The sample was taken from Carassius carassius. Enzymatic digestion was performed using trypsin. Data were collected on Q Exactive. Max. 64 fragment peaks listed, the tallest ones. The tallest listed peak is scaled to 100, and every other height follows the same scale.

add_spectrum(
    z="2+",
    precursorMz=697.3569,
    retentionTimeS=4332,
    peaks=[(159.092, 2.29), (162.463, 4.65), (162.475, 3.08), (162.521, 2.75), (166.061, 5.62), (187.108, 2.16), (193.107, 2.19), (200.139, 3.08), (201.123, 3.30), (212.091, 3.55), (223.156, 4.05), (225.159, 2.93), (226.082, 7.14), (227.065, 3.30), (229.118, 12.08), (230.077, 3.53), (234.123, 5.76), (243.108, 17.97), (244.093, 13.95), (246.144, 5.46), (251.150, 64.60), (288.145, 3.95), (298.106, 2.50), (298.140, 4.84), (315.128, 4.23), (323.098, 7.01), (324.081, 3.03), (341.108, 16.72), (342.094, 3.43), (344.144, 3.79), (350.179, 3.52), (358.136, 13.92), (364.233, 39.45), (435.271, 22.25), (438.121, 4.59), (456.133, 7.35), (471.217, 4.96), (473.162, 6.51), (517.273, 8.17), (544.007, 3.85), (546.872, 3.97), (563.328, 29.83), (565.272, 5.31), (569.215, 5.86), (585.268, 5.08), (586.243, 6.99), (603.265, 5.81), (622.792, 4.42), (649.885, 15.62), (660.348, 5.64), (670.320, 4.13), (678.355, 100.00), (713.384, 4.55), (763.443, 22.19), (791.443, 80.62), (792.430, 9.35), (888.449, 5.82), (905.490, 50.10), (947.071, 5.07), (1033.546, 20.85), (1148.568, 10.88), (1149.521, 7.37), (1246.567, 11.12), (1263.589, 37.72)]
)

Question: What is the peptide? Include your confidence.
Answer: LHIAQDINQDNL, probability 99%

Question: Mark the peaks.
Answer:
223.156: a2+
229.118: y2-NH3+
230.077: int. DN
243.108: int. NQ
244.093: int. QD
246.144: y2+
251.150: b2+
315.128: int. AQD
344.144: y3-NH3+
358.136: int. NQD
364.233: b3+
435.271: b4+
471.217: y4-H2O+
517.273: b9++
563.328: b5+
586.243: y5-NH3+
660.348: b6-H2O+
678.355: b6+
763.443: a7+
791.443: b7+
888.449: b8-NH3+
905.490: b8+
1033.546: b9+
1148.568: b10+
1263.589: y11-NH3+

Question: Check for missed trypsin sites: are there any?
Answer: No missed cleavages.

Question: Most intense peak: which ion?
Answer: m/z 678.355 = b6+; the first 6 residues (LHIAQD), charge 1+.

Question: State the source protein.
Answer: Protein NDRG3b isoform X1 (ndrg3b, A0A6P6J4G8, Carassius auratus), residues 210 to 221.